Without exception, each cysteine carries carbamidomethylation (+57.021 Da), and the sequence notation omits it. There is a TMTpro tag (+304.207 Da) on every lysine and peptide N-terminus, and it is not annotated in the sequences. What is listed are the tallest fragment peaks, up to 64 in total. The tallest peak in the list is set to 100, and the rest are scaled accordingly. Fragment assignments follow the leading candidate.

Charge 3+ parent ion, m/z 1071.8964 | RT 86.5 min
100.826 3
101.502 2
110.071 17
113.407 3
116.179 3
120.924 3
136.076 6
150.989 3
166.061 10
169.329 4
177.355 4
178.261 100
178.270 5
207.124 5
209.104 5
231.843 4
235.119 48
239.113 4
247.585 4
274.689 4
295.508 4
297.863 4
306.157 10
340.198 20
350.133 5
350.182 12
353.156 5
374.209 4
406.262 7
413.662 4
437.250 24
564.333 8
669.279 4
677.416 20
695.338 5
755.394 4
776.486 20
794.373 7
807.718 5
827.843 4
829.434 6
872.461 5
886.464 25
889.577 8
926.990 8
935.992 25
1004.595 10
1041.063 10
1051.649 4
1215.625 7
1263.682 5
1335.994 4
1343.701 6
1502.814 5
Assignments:
340.198  y3
437.250  y4
1343.701  y12
406.262  b1
564.333  b3
677.416  b4
776.486  b5
889.577  b6
1004.595  b7
1263.682  b10
829.434  b14^2
886.464  b15^2
935.992  b16^2
1041.063  b18^2
1215.625  b21^2
1502.814  b13-18
926.990  b16-18^2
207.124  PH-28 internal
209.104  HA internal
235.119  PH internal
239.113  TH internal
306.157  PHA internal
350.133  YEG internal
353.156  THN internal
374.209  PIY internal
110.071  immonium H
136.076  immonium Y
Match: TTGIVLDSGDGVTHNVPIYEGYALPHAI
Est. probability: 99%
Mods: only the fixed ones
Elemental formula: C139[13C]7H226N34[15N]2O45
Calculated monoisotopic mass: 3212.6678 Da
Matched intensity: 60%
Neutral mass: 3212.667 Da

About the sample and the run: In terms of species, the sample is from Mus musculus. Sample details: material: heart. The protease here was trypsin. The fragmentation method was HCD, and the measurements were made on Orbitrap Fusion Lumos.